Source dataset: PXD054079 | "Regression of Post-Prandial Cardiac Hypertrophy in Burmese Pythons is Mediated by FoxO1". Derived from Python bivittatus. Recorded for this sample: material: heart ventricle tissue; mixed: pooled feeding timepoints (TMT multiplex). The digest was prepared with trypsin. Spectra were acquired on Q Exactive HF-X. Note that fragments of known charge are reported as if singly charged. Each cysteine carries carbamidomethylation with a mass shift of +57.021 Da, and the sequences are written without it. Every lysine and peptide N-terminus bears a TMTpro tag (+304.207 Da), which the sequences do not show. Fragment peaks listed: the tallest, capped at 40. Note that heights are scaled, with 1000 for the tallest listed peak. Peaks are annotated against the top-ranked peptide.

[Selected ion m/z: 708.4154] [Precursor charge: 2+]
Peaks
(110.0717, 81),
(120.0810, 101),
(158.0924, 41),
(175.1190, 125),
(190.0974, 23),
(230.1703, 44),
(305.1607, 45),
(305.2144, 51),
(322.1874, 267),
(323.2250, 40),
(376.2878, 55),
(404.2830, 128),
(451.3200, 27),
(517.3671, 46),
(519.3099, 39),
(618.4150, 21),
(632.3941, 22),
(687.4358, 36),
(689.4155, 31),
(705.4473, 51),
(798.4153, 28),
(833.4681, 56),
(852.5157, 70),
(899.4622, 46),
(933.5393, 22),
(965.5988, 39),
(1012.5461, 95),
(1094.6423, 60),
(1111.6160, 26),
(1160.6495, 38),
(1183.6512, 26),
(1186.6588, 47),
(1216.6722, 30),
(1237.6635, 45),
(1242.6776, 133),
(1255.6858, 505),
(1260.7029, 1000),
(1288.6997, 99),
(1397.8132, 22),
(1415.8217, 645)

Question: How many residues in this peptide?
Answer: Length: 9 residues.

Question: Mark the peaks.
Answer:
120.0810	immonium F
158.0924	y1-NH3
175.1190	y1
305.1607	y2-NH3
305.2144	intact tag
322.1874	y2
376.2878	a1
404.2830	b1
517.3671	b2
618.4150	b3
687.4358	b4-H2O
705.4473	b4
798.4153	y6
852.5157	b5
899.4622	y7
965.5988	b6
1012.5461	y8
1094.6423	b7
1415.8217	parent

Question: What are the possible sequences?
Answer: VITSFLEFR - 0.99

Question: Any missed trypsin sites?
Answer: There are none.

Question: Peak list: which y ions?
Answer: y1, y2, y6, y7 and y8.

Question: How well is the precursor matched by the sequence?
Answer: By calculation the m/z is 708.4145, which means an error of +1.2 ppm.